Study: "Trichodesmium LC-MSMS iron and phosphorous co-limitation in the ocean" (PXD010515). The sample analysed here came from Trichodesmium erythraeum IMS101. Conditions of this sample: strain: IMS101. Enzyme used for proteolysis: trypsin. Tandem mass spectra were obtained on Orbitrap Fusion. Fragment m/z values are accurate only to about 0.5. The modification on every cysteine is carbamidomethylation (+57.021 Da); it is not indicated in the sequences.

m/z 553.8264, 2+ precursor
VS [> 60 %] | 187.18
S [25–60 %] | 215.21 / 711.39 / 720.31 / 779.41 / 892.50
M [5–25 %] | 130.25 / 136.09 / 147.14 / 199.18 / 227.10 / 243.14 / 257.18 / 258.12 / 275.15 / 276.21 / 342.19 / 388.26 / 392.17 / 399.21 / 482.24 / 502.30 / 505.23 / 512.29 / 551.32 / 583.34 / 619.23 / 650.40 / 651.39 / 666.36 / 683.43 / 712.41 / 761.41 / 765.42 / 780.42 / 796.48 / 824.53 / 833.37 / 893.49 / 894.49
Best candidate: TLIEVYLQK, near certain
PTMs: none
Chemical formula: C52H87N11O15
Theoretical neutral mass: 1105.6383 Da
From protein: MobA-like NTP transferase domain-containing protein (Tery_3106, Q10ZT5)
Residues: 312-320
Taxon: Trichodesmium erythraeum
Peaks accounted for: y1 147.14, y2 275.15, y3 388.26, y4 551.32, y5 650.40, y6 779.41, y7 892.50, b2 215.21, y1-NH3 130.25, y2-H2O 257.18, y2-NH3 258.12, y6-H2O 761.41, a2 187.18, immonium Y 136.09, y5 isotope 651.39, y6 isotope 780.42, y7 isotope 893.49